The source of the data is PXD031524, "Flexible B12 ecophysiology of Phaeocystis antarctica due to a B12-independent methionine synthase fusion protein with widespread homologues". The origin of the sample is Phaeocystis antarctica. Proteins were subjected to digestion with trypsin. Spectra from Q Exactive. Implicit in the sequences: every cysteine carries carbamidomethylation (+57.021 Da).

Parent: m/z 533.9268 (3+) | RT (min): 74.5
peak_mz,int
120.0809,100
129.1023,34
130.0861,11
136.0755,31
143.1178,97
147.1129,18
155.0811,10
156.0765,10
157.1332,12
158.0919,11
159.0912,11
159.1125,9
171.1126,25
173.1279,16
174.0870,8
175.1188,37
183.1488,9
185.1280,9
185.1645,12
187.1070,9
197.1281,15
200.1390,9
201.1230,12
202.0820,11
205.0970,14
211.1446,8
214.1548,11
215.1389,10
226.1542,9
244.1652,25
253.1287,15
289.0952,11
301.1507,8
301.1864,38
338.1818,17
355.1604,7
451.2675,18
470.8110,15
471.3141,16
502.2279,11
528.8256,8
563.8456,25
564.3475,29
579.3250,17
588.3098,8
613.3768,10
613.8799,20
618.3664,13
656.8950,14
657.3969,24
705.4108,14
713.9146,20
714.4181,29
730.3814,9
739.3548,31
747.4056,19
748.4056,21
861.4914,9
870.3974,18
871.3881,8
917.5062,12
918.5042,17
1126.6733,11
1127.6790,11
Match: EKDFPLMCQIYR
ID confidence: very high, 99%
Mods: only the fixed ones; Matched intensity: 27%; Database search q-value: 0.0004; Source protein: Glycerol-3-phosphate dehydrogenase [NAD(+)] (PANT1444_LOCUS14174, A0A7S0EYM2); Organism: Phaeocystis antarctica; Order taken from the database: E1-L6
Interpreted peaks: {"F immonium": 120.08, "Y immonium": 136.08, "y1-NH3": 158.09, "y1": 175.12, "y2": 338.18, "b3-H2O": 355.16, "y3": 451.27, "b4-H2O": 502.23, "y4": 579.33, "b6": 730.38, "y5": 739.35, "y6": 870.40}